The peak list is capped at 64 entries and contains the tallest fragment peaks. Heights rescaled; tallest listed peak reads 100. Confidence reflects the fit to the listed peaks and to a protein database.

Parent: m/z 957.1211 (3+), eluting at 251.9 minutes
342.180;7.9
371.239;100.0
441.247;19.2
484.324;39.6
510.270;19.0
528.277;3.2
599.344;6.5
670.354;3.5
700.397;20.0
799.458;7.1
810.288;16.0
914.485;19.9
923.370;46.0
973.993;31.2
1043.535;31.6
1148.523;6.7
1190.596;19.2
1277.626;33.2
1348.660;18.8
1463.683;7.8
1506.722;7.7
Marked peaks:
- int PPF, 342.180
- y(3), 371.239
- int PPFV, 441.247
- y(4), 484.324
- int PPFVS, 528.277
- y(5), 599.344
- y(6), 700.397
- y(7), 799.458
- b(7), 810.288
- y(8), 914.485
- b(8), 923.370
- y(18)²⁺, 973.993
- y(9), 1043.535
- y(10), 1190.596
- y(11), 1277.626
- y(12), 1348.660
- y(14), 1506.722
ID: C(cam)FDGAC(cam)VLPPFVSAASFEDVTDIPVR (secure)
Modifications: carbamidomethylation on C1 and carbamidomethylation on C6; Formula: C128H193N31O40S2; Calculated mass: 2868.3463 Da; Precursor mass error: -1.7 ppm; Share of listed intensity explained: 92%; Backbone bonds with an ion: 13 of 25; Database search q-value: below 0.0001; Source protein: Isomerase/hydrolase (ycgM, Q88CM7); Neutral mass: 2868.341 Da

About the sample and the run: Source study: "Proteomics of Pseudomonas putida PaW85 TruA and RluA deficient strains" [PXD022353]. organism=Pseudomonas putida KT2440. Conditions of this sample: strain: PaW85 (KT2440 isogenic); material: whole cells; genotype: rluA deletion; medium: M9 glucose + casamino acids; time: mid-log phase. Peptides were produced with trypsin as the protease. Data were collected on LTQ Orbitrap XL.